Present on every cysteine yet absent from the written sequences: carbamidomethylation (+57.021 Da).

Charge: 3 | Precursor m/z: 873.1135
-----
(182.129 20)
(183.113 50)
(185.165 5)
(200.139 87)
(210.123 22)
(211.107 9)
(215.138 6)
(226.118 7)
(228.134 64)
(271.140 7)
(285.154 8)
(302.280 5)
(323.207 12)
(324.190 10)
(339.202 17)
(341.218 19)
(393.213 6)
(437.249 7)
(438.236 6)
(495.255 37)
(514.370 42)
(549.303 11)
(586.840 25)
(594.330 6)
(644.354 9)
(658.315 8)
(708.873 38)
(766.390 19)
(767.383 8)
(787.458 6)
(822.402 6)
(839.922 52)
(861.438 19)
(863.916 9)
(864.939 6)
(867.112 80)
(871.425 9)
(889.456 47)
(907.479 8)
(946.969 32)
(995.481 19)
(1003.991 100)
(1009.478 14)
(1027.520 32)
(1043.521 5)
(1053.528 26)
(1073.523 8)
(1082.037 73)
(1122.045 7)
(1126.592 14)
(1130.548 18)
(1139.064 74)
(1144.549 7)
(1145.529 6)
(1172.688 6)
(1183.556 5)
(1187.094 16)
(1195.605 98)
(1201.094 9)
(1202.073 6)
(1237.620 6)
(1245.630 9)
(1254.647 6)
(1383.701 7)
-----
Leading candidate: QVLNGVNDVFDEDTQRGTDLIIR
Estimated probability: 99%
Mods: none
Chemical formula: C111H181N33O40
Mass error: +1.6 ppm
Matched intensity: 76%
Backbone bonds with an ion: 13 of 22
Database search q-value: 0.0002
Protein: Uncharacterized protein (Esi_0176_0063, D8LGT3)
Organism: Ectocarpus siliculosus
Residues whose order the peaks leave open: Q1-V2, T14-D19, L20-R23
Interpreted peaks: a2 200.139, b2-H2O 210.123, b2-NH3 211.107, b2 228.134, internal-NGV 271.140, internal-LNG 285.154, b3-H2O 323.207, b3-NH3 324.190, b3 341.218, b4-H2O 437.249, b4-NH3 438.236, b5-NH3 495.255, y4 514.370, y10^2+ 586.840, b6-NH3 594.330, y11^2+ 644.354, y12^2+ 708.873, y13^2+ 766.390, b8-H2O 822.402, y14^2+ 839.922, precursor-H2O^3+ 867.112, y15^2+ 889.456, y16^2+ 946.969, y17-NH3^2+ 995.481, y17^2+ 1003.991, y18^2+ 1053.528, y19-NH3^2+ 1073.523, y19^2+ 1082.037, y20-NH3^2+ 1130.548, y20^2+ 1139.064, y21-NH3^2+ 1187.094, y21^2+ 1195.605
Likely also present: YSIEQVGVNVSFYGGK [z=2] - y6 658.315, y8 871.425, y10 1027.520, y11 1126.592, y12 1254.647

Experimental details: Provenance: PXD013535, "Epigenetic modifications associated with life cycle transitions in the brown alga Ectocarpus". The sample was sourced from Ectocarpus siliculosus. Sample conditions: strain: Ec32; material: histones from isolated nuclei; extract: acid-extracted histones, SDS-PAGE gel band, protease digest. Digest: trypsin. How were the spectra acquired? On Q Exactive HF-X, using HCD.